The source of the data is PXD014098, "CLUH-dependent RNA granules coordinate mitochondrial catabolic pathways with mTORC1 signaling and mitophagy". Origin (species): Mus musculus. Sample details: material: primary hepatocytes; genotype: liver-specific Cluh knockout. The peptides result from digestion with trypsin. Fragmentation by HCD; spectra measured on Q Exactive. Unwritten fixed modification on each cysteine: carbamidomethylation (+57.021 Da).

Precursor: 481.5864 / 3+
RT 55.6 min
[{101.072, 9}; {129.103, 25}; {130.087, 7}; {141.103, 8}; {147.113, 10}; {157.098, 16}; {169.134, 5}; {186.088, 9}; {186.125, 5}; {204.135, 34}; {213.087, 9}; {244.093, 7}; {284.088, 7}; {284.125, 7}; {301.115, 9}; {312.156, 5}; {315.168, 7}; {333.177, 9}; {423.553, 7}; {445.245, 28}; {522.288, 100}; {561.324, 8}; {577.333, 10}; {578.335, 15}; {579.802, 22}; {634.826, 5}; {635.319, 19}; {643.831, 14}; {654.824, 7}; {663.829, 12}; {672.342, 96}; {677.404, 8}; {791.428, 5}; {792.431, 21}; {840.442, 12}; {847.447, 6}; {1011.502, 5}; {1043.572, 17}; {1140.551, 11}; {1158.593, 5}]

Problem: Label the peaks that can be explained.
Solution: 147.113 y1 | 204.135 y2 | 333.177 y3 | 847.447 y7 | 1043.572 y9 | 522.288 y9(2+) | 1158.593 y10 | 579.802 y10(2+) | 643.831 y11(2+) | 672.342 y12(2+) | 157.098 b2 | 1011.502 b9 | 130.087 y1-NH3 | 186.125 y2-H2O | 315.168 y3-H2O | 634.826 y11-H2O(2+) | 635.319 y11-NH3(2+) | 663.829 y12-NH3(2+) | 129.103 a2 | 186.088 int(GQ) | 213.087 int(DP) | 244.093 int(QD) | 301.115 int(GQD) | 312.156 int(DPV) | 101.072 imm(Q)

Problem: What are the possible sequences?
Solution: VGQDPVMRQVEGK (99%)

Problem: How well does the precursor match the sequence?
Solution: The theoretical value, m/z 481.5855, yields a relative error of +1.8 ppm.

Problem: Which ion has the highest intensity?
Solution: It is y9(2+) at m/z 522.288: the last 9 residues (PVMRQVEGK), charge 2+.

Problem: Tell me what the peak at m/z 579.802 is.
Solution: The identity of the m/z 579.802 peak is y10(2+): the last 10 residues (DPVMRQVEGK), charge 2+.

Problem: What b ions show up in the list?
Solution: b2 and b9.